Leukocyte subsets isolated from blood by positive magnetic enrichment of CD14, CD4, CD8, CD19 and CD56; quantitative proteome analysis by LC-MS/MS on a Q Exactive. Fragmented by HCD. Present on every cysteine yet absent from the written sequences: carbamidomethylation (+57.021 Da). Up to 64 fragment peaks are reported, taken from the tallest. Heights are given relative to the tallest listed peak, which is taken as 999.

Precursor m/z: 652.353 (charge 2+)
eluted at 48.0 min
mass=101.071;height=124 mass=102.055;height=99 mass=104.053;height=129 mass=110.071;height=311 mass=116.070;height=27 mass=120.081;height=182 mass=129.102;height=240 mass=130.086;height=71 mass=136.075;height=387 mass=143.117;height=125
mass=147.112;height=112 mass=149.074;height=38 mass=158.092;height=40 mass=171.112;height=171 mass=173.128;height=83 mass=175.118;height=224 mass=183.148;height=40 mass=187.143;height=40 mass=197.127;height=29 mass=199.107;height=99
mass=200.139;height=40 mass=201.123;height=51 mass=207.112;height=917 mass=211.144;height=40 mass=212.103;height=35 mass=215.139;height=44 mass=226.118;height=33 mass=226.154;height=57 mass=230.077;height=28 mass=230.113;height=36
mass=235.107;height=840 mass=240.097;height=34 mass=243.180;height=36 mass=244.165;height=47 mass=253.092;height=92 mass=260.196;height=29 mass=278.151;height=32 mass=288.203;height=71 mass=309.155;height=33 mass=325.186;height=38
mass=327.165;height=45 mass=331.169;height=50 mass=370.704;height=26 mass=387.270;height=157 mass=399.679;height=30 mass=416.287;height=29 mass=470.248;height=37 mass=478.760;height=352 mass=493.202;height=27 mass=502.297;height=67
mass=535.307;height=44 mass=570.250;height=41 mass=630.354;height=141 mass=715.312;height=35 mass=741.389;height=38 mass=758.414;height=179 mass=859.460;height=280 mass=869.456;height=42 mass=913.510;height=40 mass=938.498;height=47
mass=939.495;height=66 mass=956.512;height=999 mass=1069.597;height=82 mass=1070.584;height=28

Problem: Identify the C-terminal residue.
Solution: Arginine [R].

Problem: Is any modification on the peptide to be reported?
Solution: No.

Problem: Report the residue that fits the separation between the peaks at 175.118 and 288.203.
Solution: gap=113.085; residue=leucine or isoleucine (L/I); residue mass=113.084

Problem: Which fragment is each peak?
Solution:
- y(1) +R, 175.118
- y(2) +L, 288.203
- y(3) +V, 387.270
- y(4) +D, 502.297
- y(5) +Q, 630.354
- y(6) +Q, 758.414
- y(7) +T, 859.460
- y(8) +P, 956.512
- y(8)++, 478.760
- y(9) +L, 1069.597
- y(9)++, 535.307
- b(2) +AY, 235.107
- y(1)-NH3, 158.092
- y(6)-NH3, 741.389
- y(6)-H2O++, 370.704
- y(8)-H2O, 938.498
- y(8)-NH3++, 470.248
- a(2), 207.112
- PT-CO internal, 171.112
- LP-CO internal, 183.148
- PT internal, 199.107
- LP internal, 211.144
- TQ-H2O internal, 212.103
- TQ internal, 230.113
- PTQ-H2O internal, 309.155
- PTQ internal, 327.165
- PTQQD internal, 570.250
- imm Q, 101.071
- imm Y, 136.075

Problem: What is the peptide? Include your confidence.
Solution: AYLPTQQDVLR
ID confidence: 0.99

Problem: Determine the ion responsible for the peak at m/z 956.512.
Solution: That's y(8) at m/z 956.512, in other words the last 8 residues (PTQQDVLR), charge 1+.

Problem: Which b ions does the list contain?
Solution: b2.

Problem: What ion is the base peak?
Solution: Peak at m/z 956.512, assigned y(8): the last 8 residues (PTQQDVLR), charge 1+.

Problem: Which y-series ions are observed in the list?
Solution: y1, y2, y3, y4, y5, y6, y7, y8 and y9.